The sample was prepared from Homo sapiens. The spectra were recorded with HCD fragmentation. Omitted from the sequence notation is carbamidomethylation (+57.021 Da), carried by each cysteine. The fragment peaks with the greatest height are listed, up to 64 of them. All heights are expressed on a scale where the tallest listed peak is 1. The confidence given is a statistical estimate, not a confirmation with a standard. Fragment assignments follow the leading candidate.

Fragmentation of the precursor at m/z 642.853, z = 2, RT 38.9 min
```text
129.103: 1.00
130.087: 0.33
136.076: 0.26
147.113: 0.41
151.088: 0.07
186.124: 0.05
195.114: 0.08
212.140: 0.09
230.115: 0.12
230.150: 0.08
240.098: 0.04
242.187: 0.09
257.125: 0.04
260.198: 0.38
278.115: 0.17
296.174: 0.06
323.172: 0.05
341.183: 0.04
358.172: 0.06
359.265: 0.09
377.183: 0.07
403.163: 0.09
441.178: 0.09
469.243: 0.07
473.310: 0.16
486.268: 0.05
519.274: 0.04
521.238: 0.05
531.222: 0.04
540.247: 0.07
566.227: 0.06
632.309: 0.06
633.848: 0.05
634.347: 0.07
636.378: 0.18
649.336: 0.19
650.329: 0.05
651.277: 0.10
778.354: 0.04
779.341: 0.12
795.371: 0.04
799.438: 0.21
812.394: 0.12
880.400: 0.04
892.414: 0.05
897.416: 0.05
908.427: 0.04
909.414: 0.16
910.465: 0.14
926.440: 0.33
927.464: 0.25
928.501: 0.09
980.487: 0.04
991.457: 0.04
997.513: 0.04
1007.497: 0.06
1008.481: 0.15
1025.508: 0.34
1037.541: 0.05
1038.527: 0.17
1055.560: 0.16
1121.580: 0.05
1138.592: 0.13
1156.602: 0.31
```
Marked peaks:
* 147.113 = y1 +K
* 260.198 = y2 +L
* 359.265 = y3 +V
* 473.310 = y4 +N
* 636.378 = y5 +Y
* 799.438 = y6 +Y
* 1055.560 = y8 +QQ
* 1156.602 = y9 +T
* 230.150 = b2 +KT
* 486.268 = b4 +QQ
* 649.336 = b5 +Y
* 812.394 = b6 +Y
* 926.440 = b7 +N
* 1025.508 = b8 +V
* 1138.592 = b9 +L
* 129.103 = y1-H2O
* 130.087 = y1-NH3
* 242.187 = y2-H2O
* 910.465 = y7-NH3
* 1038.527 = y8-NH3
* 212.140 = b2-H2O
* 341.183 = b3-NH3
* 469.243 = b4-NH3
* 632.309 = b5-NH3
* 795.371 = b6-NH3
* 908.427 = b7-H2O
* 909.414 = b7-NH3
* 1007.497 = b8-H2O
* 1008.481 = b8-NH3
* 997.513 = a8
* 633.848 = precursor-H2O²⁺
* 230.115 = int TQ
* 257.125 = int QQ
* 278.115 = int YN
* 358.172 = int TQQ
* 377.183 = int YNV
* 441.178 = int YYN
* 521.238 = int TQQY
* 540.247 = int YYNV
* 136.076 = imm. Y
* 634.347 = precursor-H2O²⁺ 13C
Sequence: KTQQYYNVLK - 99%
Formula: C59H93N15O17
Bond coverage: 8 of 9
Precursor neutral mass: 1283.691 Da